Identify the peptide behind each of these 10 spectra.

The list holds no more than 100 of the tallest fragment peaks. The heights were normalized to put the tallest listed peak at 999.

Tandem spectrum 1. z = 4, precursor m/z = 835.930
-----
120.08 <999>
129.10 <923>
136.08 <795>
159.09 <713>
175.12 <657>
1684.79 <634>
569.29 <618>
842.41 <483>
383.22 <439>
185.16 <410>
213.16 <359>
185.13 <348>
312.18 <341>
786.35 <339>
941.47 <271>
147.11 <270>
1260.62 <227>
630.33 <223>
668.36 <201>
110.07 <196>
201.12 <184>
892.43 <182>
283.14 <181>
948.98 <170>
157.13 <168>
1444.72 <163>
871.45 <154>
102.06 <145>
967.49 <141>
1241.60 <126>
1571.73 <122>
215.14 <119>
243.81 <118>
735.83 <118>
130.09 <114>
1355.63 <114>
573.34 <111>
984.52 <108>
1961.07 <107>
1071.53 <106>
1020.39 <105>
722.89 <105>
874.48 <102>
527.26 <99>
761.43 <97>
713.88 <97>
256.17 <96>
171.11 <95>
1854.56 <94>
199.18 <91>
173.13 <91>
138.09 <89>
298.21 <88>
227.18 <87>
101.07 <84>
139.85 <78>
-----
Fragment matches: 102.06 imm. E | 110.07 imm. H | 157.13 int AL-28 | 159.09 imm. W | 171.11 int LG | 173.13 int VT-28 | 175.12 y1 | 185.13 int AL | 185.16 int LV-28 | 201.12 int VT | 213.16 int LV | 215.14 int LT | 256.17 int ALA | 298.21 int LAL | 312.18 y2 | 383.22 y3 | 527.26 y8-17^2+ | 569.29 y4 | 573.34 b5 | 668.36 y5 | 713.88 b15-18^2+ | 722.89 b15^2+ | 735.83 y12^2+ | 786.35 y13^2+ | 842.41 y6 | 892.43 y15^2+ | 941.47 y7 | 948.98 y16^2+ | 984.52 b20-18^2+ | 1071.53 y30^3+ | 1241.60 y10 | 1260.62 b13 | 1355.63 y11 | 1571.73 y13 | 1684.79 y14
ID: KVTMLGAGSWGTALALVLTDNGNEVC[+71.0371]VWAHR
Reliability: 90%

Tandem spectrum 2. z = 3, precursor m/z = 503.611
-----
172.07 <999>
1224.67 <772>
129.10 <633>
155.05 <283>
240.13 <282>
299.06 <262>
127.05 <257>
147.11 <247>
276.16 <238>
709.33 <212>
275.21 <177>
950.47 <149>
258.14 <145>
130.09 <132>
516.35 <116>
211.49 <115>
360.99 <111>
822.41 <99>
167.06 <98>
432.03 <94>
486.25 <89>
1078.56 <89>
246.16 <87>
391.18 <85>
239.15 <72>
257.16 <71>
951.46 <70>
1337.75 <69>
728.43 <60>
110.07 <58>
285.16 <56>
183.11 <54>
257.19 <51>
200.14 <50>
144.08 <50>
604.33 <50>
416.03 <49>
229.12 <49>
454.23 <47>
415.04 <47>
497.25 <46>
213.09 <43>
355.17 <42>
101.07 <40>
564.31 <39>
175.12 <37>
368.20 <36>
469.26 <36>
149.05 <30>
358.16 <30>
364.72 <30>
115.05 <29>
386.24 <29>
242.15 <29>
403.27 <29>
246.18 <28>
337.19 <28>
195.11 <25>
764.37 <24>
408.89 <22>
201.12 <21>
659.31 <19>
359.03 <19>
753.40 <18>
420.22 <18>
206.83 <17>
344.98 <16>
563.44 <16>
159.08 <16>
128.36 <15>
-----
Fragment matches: 101.07 imm. Q | 129.10 y1-18 | 130.09 y1-17 | 144.08 a2 | 147.11 y1 | 155.05 b2-17 | 172.07 b2 | 201.12 int DI-28 | 213.09 int PD | 229.12 int DI | 242.15 int IQ | 257.16 a3 | 275.21 y2 | 285.16 b3 | 364.72 y6^2+ | 368.20 int PNR | 386.24 y3-17 | 403.27 y3 | 408.89 y10^3+ | 454.23 int PDIQ | 497.25 b9^2+ | 516.35 y4 | 564.31 y9^2+ | 604.33 y10-17^2+ | 709.33 int PNREPD | 728.43 y6 | 764.37 b7-17 | 1224.67 y10 | 1337.75 y11
ID: GNLPNREPDIQKK
Reliability: 99%

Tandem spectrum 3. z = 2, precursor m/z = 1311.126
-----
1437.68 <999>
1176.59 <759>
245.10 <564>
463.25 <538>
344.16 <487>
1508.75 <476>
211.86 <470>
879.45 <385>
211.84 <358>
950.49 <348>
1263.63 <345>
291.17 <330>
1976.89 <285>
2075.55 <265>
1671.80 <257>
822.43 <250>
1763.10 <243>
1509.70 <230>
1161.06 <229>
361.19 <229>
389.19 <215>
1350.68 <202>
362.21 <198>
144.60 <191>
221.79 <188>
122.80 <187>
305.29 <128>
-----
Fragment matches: 245.10 int PM[Oxidation] | 291.17 y3 | 344.16 int PM[Oxidation]V | 463.25 y5 | 822.43 y8 | 879.45 y9 | 950.49 y10 | 1176.59 y12 | 1263.63 y13 | 1350.68 y14 | 1437.68 y15 | 1508.75 y16 | 1671.80 y17 | 1976.89 y20
ID: ITSPM[Oxidation]VGTFYASSSPEAGPYVTAGSK
Reliability: 90%

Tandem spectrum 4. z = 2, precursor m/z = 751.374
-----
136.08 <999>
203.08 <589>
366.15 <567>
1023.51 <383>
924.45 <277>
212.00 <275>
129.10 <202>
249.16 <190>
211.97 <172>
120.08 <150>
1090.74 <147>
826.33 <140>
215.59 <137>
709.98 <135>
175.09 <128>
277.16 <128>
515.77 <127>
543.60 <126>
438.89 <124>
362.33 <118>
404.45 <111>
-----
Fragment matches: 120.08 imm. F | 129.10 y1-18 | 136.08 imm. Y | 175.09 a2 | 203.08 b2 | 249.16 int YI-28 | 277.16 int YI | 366.15 b3 | 924.45 y7 | 1023.51 y8
ID: MAYIVFQLMEEK
Reliability: 90%

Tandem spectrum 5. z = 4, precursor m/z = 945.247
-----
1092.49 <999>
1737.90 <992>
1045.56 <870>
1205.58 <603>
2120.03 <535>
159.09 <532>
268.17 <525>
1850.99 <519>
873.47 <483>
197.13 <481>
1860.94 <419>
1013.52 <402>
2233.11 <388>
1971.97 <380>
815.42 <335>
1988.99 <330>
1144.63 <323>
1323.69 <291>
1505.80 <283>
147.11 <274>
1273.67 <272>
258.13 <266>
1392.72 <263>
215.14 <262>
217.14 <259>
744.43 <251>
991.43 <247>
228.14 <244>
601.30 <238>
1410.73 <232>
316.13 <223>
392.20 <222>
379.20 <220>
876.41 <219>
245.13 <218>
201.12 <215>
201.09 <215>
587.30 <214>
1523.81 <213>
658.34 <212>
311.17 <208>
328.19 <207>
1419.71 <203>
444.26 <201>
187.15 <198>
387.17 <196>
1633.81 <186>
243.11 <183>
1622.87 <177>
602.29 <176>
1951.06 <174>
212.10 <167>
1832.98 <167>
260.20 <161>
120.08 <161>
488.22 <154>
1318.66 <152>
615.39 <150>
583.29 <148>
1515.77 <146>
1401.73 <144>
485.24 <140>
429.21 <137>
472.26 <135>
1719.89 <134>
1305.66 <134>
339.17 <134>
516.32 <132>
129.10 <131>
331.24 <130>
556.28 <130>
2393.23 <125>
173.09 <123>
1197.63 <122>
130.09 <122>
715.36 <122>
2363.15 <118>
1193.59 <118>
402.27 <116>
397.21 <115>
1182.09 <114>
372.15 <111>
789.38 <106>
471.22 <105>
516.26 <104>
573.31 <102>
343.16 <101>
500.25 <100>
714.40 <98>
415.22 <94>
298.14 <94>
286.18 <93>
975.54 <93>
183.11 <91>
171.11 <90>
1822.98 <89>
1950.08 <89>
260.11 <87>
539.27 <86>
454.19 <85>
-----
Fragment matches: 129.10 y1-18 | 130.09 y1-17 | 147.11 y1 | 228.14 b2 | 260.20 y2 | 311.17 int PNV | 328.19 int LVD | 331.24 y3 | 343.16 int EVN | 372.15 int NQE | 402.27 y4 | 415.22 int SLVD | 471.22 int NQEV | 485.24 int ELNQ | 516.32 y5 | 615.39 y6 | 744.43 y7 | 815.42 b8 | 873.47 y8 | 975.54 b19^2+ | 1013.52 b10 | 1045.56 y10 | 1144.63 y11 | 1273.67 y12 | 1323.69 b13 | 1392.72 b14-18 | 1401.73 y13 | 1410.73 b14 | 1505.80 b15-18 | 1515.77 y14 | 1523.81 b15 | 1622.87 b16 | 1719.89 b17-18 | 1737.90 b17 | 1850.99 b18
ID: LNGGAM[Oxidation]RVPTPNVSLVDLVAELNQEVTAEEVNAALK
Reliability: 99%

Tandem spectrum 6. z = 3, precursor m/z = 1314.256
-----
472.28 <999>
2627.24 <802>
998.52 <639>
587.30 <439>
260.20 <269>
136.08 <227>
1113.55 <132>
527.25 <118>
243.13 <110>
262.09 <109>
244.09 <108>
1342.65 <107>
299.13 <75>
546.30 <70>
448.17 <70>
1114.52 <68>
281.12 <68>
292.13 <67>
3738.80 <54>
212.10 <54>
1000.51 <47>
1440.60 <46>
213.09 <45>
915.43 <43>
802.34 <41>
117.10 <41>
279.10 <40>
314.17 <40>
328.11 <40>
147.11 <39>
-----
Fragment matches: 136.08 imm. Y | 147.11 y1 | 212.10 int PN | 213.09 int DP | 243.13 int LE | 244.09 int DQ | 260.20 y2 | 262.09 b2 | 279.10 int YD | 292.13 int QY | 448.17 b3 | 472.28 y4 | 527.25 int PNSID | 587.30 y5 | 998.52 y9 | 1113.55 y10 | 1342.65 y12 | 1440.60 b12
ID: M[Oxidation]NWEDFYGPNLGYALELYDQYTQDPNSIDPDLK
Reliability: 90%

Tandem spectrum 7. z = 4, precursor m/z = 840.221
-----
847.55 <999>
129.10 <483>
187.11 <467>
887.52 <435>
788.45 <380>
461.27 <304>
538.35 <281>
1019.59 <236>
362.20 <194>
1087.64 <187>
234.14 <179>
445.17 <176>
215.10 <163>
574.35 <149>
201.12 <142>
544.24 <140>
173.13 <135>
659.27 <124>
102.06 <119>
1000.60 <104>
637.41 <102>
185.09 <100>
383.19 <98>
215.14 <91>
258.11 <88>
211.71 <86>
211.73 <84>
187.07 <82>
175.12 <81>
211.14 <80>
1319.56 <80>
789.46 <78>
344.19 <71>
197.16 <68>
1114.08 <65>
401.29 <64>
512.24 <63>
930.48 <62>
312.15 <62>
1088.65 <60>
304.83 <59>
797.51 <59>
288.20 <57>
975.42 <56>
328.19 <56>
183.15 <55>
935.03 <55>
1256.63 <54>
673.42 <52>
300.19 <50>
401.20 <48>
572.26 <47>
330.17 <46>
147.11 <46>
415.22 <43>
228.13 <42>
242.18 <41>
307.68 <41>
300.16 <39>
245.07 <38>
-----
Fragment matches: 102.06 imm. E | 175.12 y1 | 234.14 b4-17^2+ | 242.18 b2 | 258.11 int GAE | 288.20 y2 | 312.15 int ELS-18 | 328.19 int VID | 330.17 int ELS | 383.19 int IGDP | 401.29 y3 | 538.35 y4 | 637.41 y5 | 797.51 b7 | 847.55 y7 | 935.03 b17^2+ | 1019.59 y9
ID: KIELSIIGAETELDRTVIDEIGDPLVHLIR
Reliability: 90%

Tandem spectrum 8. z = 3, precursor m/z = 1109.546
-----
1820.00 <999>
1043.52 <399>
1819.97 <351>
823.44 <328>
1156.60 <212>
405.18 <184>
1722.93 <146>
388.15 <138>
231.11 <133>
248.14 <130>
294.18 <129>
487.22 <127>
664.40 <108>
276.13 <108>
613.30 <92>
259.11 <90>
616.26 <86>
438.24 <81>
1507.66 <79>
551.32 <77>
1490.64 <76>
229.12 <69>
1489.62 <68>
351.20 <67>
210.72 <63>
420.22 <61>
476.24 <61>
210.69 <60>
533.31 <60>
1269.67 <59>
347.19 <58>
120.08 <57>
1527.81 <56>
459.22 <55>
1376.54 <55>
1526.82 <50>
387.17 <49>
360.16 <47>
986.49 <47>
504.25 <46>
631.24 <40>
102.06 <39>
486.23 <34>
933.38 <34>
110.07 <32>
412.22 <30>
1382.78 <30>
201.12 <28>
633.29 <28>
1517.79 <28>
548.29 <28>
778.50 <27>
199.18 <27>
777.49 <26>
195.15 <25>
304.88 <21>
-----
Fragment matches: 102.06 imm. E | 110.07 imm. H | 120.08 imm. F | 201.12 int SL | 229.12 int EV | 248.14 a2 | 259.11 b2-17 | 276.13 b2 | 294.18 int PPV | 347.19 y3 | 351.20 int PPVG | 360.16 int VEM | 387.17 b3-18 | 388.15 b3-17 | 405.18 b3 | 412.22 y7^2+ | 438.24 int PPVGS | 476.24 y4 | 486.23 b4-18 | 487.22 b4-17 | 504.25 b4 | 551.32 int PPVGSL | 613.30 y5 | 616.26 b5-17 | 633.29 b5 | 823.44 y7 | 933.38 b8-17 | 986.49 y8 | 1043.52 y9 | 1156.60 y10 | 1269.67 y11 | 1376.54 b12-18 | 1382.78 y12 | 1489.62 b13-18 | 1507.66 b13 | 1526.82 y14 | 1722.93 y16 | 1820.00 y17
ID: QFEVEMDASNQDLPPVGSLILGYPIHEAEK
Reliability: 99%

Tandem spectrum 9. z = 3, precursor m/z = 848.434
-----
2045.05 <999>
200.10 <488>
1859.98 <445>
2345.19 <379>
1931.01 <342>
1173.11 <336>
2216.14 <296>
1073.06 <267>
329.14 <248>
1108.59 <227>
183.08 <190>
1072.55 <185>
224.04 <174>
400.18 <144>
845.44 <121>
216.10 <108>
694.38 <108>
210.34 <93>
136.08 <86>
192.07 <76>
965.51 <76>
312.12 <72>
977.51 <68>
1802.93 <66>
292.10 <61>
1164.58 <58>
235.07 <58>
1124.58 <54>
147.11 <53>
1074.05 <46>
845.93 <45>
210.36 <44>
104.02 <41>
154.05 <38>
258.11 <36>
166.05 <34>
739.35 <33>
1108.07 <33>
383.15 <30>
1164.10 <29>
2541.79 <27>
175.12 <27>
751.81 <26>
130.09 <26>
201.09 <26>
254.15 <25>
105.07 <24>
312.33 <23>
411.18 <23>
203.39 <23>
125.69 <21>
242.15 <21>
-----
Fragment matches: 130.09 y1-17 | 147.11 y1 | 183.08 b2-17 | 200.10 b2 | 242.15 int AGI | 312.12 b3-17 | 329.14 b3 | 383.15 b4-17 | 400.18 b4 | 965.51 y17^2+ | 1072.55 y19^2+ | 1073.06 y19^2+ iso1 | 1108.07 y20^2+ | 1164.10 y21-17^2+ | 2045.05 y18
ID: AQEAVDAGITC[+71.0371]LGENRDAELLRK
Reliability: 90%

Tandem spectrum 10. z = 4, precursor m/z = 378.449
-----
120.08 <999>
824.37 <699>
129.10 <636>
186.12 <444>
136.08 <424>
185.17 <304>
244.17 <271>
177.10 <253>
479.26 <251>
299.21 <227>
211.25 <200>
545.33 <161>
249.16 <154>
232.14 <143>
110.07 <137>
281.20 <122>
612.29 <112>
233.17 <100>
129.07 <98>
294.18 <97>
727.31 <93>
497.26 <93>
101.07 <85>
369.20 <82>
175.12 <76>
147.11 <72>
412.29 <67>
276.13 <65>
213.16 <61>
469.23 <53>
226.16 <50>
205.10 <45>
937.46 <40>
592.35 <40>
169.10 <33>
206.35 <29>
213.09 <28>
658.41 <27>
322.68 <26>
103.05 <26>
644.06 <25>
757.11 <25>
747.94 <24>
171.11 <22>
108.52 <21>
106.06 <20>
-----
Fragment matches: 101.07 a2 | 110.07 imm. H | 120.08 imm. F | 129.07 b2 | 175.12 y1 | 232.14 y2 | 276.13 b3 | 299.21 int IGK | 369.20 y3 | 412.29 int IGKI | 469.23 y8^2+ | 497.26 y4 | 612.29 y5 | 727.31 y6 | 824.37 y7 | 937.46 y8
ID: AGFIGKIPDDQHGR
Reliability: 99%

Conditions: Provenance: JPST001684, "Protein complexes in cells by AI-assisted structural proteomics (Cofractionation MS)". Sample: Bacillus subtilis subsp. subtilis str. 168. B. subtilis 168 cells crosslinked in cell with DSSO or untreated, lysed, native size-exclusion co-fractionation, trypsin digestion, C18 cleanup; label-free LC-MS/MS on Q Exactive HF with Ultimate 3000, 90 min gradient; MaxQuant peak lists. The protease here was trypsin.